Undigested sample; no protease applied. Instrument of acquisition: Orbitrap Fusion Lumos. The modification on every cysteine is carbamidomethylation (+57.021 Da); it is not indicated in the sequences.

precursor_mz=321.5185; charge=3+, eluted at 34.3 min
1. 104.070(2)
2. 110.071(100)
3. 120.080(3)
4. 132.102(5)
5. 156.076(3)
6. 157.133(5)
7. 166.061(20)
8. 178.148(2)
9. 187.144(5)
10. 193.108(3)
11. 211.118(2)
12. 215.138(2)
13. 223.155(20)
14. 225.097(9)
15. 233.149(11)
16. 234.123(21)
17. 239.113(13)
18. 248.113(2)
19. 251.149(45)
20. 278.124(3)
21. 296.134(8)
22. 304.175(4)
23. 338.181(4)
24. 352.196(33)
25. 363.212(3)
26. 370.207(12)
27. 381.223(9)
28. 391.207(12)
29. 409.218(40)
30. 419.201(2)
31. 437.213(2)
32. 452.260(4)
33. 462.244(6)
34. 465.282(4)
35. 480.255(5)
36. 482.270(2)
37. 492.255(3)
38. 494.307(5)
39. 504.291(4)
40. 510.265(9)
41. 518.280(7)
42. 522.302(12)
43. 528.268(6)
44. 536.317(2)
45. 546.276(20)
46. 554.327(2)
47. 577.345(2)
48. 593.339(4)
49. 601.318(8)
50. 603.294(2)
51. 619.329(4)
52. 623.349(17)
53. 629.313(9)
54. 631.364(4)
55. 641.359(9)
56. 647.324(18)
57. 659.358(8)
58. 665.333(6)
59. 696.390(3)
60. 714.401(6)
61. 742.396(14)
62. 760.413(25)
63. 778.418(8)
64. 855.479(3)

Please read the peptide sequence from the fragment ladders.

The precursor appears at m/z 321.5185 with charge 3+; its neutral mass is 961.534 Da.

y series from the C-terminal end, starting value H2O + H+ (19.018):
y1 132.102: +113.084 = L/I
y2 233.149: +101.047 = T
y3 370.207: +137.058 = H
y5 554.327: +184.120 = tentatively A + L/I, order unknown
y6 641.359: +87.032 = S
y7 778.418: +137.059 = H
End of the y ladder to MH+: 184.12 = tentatively A + L/I, order unknown

b ladder from the N-terminus, baseline proton = 1.007:
b? 409.218: +408.211 = unidentified residues
b? 480.255: +71.037 = A
b? 593.339: +113.084 = L/I
Last b ion to MH+ minus water: 351.19 = unidentified residues

The steps fix [184.12]HSALHTL, where a mass stands for residues that they leave open. L is written for L/I.

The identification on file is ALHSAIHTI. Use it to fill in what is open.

AL accounts for the 184.12 gap (calc. 184.121).
Total: 961.535 Da calculated, 961.534 Da from the precursor.

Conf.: high, 99%
Fragment assignments:
110.071	Imm-H
251.149	LH internal
409.218	b4
352.196	y3-18
760.413	y7-18
223.155	LH-28 internal
623.349	y6-18
239.113	HT internal
391.207	b4-18
370.207	y3
233.149	y2
381.223	a4
641.359	y6
225.097	HS internal
778.418	y7
296.134	HSA internal
462.244	b5-18
157.133	a2
480.255	b5
132.102	y1
465.282	y4-18
338.181	LHS internal
593.339	b6
304.175	b3-18
452.260	a5
278.124	HSA-18 internal
536.317	y5-18
215.138	y2-18
554.327	y5
211.118	HT-28 internal